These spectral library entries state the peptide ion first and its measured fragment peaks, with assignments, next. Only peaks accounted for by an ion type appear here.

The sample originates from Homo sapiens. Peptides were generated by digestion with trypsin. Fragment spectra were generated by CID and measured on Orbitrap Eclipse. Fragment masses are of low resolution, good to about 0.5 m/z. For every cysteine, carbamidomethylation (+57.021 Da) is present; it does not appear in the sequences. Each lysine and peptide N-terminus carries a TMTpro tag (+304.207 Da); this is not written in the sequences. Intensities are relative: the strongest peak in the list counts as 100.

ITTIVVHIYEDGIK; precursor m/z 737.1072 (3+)
- 451.30|40 "y1+"
- 452.32|10 "y1+ isotope"
- 534.99|100 "b7++"
- 564.40|10 "y2+"
- 591.52|85 "b8++"
- 620.41|8 "b3+"
- 621.43|51 "y3+"
- 622.45|12 "y3+ isotope"
- 640.03|21 "y8++"
- 673.09|42 "b9++"
- 715.55|9 "b4-H2O+"
- 795.18|46 "b11++"
- 823.62|20 "b12++"
- 832.54|21 "b5+"
- 833.46|9 "b5+ isotope"
- 865.56|25 "y5+"
- 866.53|9 "y5+ isotope"
- 880.16|51 "b13++"
- 931.58|50 "b6+"
- 932.69|21 "b6+ isotope"
- 1028.51|69 "y6+"
- 1029.56|27 "y6+ isotope"
- 1141.63|11 "y7+"
How sure: 0.99

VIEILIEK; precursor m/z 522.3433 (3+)
- 347.26|10 "y3++"
- 380.36|5 "b4++"
- 403.77|3 "y4++"
- 436.71|36 "b5++"
- 451.27|29 "y1+"
- 452.26|5 "y1+ isotope"
- 493.39|100 "b6++"
- 557.93|31 "b7++"
- 562.31|3 "y2-H2O+"
- 580.32|45 "y2+"
- 646.37|3 "b3+"
- 693.40|11 "y3+"
- 694.42|2 "y3+ isotope"
- 759.40|7 "b4+"
- 760.42|2 "b4+ isotope"
- 872.52|14 "b5+"
- 873.54|5 "b5+ isotope"
How sure: 0.99

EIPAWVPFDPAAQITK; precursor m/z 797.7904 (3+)
- 451.29|29 "y1+"
- 500.92|12 "b6++"
- 516.82|15 "y7++"
- 547.37|5 "b2+"
- 552.32|68 "y2+"
- 553.32|15 "y2+ isotope"
- 665.41|15 "y3+"
- 666.50|6 "y3+ isotope"
- 696.55|80 "y10++"
- 715.43|12 "b4+"
- 776.42|7 "y4-NH3+"
- 901.45|11 "b5+"
- 920.63|100 "b14++"
- 971.18|20 "b15++ or y15-NH3++"
- 1000.50|83 "b6+"
- 1001.48|37 "b6+ isotope"
- 1032.53|10 "y7+"
- 1033.63|6 "y7+ isotope"
- 1359.63|9 "b9+"
- 1360.58|8 "b9+ isotope"
- 1391.64|10 "y10+"
- 1392.66|8 "y10+ isotope"
How sure: 0.99

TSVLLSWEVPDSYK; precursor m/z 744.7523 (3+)
- 451.32|21 "y1+"
- 457.22|29 "y5++"
- 506.92|9 "y6++"
- 537.38|14 "b7-H2O++"
- 546.45|7 "b7++"
- 610.97|64 "b8++"
- 614.33|12 "y2+"
- 660.55|100 "b9++"
- 709.12|16 "b10++"
- 810.08|14 "b12++"
- 818.44|10 "b5+"
- 882.62|13 "b13-H2O++"
- 891.66|10 "b13++"
- 913.46|74 "y5+"
- 914.44|32 "y5+ isotope"
- 1319.63|19 "b9+"
- 1320.64|13 "b9+ isotope"
How sure: 0.99